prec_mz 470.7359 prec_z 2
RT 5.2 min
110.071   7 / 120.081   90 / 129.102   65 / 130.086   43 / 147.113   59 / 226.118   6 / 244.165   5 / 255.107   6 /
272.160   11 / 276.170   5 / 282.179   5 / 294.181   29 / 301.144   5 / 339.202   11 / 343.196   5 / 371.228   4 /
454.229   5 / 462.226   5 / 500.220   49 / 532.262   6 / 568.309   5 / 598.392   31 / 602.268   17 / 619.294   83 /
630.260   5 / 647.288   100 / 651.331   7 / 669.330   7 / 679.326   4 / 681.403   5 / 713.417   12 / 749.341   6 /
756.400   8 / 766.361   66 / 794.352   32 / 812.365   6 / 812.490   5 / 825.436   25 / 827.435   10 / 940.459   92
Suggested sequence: DRGNGFFK
Conf.: high, 99%
Modified residues: none; Molecular formula: C42H61N13O12; Theoretical neutral mass: 939.4563 Da; Precursor error: +1.0 ppm; Cleavages seen: 5 of 7; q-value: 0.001; Order not shown by the fragments: G3-G5
Explained peaks: 647.288 is b6 | 940.459 is p | 120.081 is imm. F | 619.294 is a6 | 766.361 is a7 | 129.102 is y1-H2O | 147.113 is y1 | 500.220 is b5 | 130.086 is y1-NH3 | 794.352 is b7 | 294.181 is y2 | 825.436 is y7 | 669.330 is y6 | 255.107 is b2-NH3 | 630.260 is b6-NH3 | 276.170 is y2-H2O | 462.226 is p-NH3²⁺
Apparently also in the isolation window: KVDPQLLK, 2+, precursor 470.79. Ions: 343.196 is b3 | 568.309 is b5 | 598.392 is y5 | 713.417 is y6 | 812.490 is y7

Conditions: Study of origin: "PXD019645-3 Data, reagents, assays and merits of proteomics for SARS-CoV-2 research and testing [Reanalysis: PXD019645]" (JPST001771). Experimental condition: material: cells. The sample was digested using trypsin. Which instrument? Orbitrap Fusion Lumos.